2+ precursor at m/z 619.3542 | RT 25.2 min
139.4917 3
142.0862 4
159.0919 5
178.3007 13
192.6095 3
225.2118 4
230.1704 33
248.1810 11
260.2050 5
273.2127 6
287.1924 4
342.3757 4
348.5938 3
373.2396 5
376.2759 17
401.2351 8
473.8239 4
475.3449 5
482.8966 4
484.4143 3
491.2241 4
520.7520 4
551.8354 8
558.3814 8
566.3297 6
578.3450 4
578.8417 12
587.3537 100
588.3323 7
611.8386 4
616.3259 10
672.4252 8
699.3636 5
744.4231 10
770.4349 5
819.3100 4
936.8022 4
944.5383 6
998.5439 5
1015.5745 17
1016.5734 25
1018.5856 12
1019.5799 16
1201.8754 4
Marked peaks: y1 at 376.2759; y2 at 475.3449; b1 at 287.1924; b2 at 401.2351; b4 at 616.3259; y3-CH4SO at 558.3814; y4-CH4SO at 672.4252; b5-CH4SO at 699.3636; a2 at 373.2396; a4 at 588.3323; p-CH4SO(2+) at 587.3537; intact tag at 230.1704
Peptide call: [TMT6plex]-GNTNM[Oxidation]VK[TMT6plex] (90%)
Chemical formula: C46[13C]8H94N12[15N]2O16S; Theoretical neutral mass: 1236.6902 Da; Mass error: +2.9 ppm; Observed mass: 1236.694 Da

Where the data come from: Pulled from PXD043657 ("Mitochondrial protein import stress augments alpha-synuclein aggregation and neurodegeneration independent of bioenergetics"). The specimen is from Mus musculus. Proteolysis was carried out with trypsin. Instrument: Orbitrap Fusion Lumos.